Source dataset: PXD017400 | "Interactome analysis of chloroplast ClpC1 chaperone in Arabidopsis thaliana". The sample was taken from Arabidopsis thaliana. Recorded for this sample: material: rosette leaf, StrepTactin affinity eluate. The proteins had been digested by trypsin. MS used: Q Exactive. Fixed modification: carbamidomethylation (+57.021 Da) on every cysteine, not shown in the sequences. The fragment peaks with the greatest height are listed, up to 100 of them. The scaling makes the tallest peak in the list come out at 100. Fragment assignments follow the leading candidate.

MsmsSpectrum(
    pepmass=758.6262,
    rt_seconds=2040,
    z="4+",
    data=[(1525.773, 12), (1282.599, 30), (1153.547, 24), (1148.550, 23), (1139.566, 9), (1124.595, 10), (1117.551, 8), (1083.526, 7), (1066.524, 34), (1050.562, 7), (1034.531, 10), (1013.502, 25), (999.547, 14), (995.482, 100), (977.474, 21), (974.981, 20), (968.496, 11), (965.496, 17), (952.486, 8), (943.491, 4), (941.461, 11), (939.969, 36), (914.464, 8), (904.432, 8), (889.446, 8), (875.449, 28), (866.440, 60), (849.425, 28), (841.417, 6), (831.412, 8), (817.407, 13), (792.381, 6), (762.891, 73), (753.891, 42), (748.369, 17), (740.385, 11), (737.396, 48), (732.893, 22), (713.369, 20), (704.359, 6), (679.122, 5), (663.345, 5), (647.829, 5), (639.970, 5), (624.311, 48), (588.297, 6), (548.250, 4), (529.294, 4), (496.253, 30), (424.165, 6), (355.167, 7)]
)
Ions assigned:
496.253: y4
624.311: y5 +Q
737.396: y6 +I
866.440: y7 +E
995.482: y8 +E
1066.524: y9 +A
1153.547: y10 +S
1282.599: y11 +E
548.250: b4
748.369: b6 +SL
849.425: b7 +T
762.891: b13++
875.449: b15++ +PQ
939.969: b16++ +E
1083.526: b19++ +SAE
977.474: y8-H2O
831.412: b7-H2O
753.891: b13-H2O++
974.981: b17-NH3++
Interpretation: FRDESLTFKVAETPQESAEEIQSYAR - 0.99
Formula: C132H203N35O47; Calculated monoisotopic mass: 3030.4571 Da; Share of listed intensity explained: 67%; Bond coverage: 12 of 25; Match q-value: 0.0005; From protein: ABC transporter E family member 2 (ABCE2, Q8LPJ4); Protein's organism: Arabidopsis thaliana; Order taken from the database: F1-E4, S5-L6, F8-T13, P14-Q15, S23-R26